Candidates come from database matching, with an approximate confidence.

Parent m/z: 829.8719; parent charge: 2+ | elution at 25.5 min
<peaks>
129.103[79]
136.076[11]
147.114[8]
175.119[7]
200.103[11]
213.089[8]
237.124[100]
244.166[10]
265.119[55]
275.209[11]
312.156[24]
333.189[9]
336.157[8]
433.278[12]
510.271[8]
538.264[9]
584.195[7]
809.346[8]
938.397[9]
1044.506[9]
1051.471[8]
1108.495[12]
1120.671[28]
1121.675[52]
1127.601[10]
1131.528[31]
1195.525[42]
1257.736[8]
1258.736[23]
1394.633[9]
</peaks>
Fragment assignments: 175.119 -> y1, 333.189 -> y3, 809.346 -> y7, 938.397 -> y8, 1051.471 -> y9, 1108.495 -> y10, 1195.525 -> y11, 1394.633 -> y13, 265.119 -> b2, 336.157 -> b3, 1131.528 -> y11-CH4SO, 237.124 -> a2, 200.103 -> AQ internal, 136.076 -> immonium Y
Candidate: TYAQSGLEEM[+15.9949]AEGTR
Probability correct: 99%
Modifications: oxidation on M10; Elemental formula: C67H107N19O28S; Explained intensity: 51%; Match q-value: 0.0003; Protein: Ornithine carbamoyltransferase (argF, A0ACD4B9J5); Position in protein: 102-116; Order not fixed by the main ion series: T1-Y2, E9-E12, G13-T14
Probable co-eluting peptide: ETVAHGGTILFVGTKK, 2+, precursor 829.47. Ions: 147.114 -> y1, 275.209 -> y2, 433.278 -> y4, 538.264 -> b5, 1120.671 -> y11, 1257.736 -> y12

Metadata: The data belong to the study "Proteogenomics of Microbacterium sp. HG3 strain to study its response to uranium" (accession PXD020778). The sample was obtained from Microbacterium sp. The sample: strain: HG3. The proteins had been digested by trypsin. Acquired on Q Exactive HF.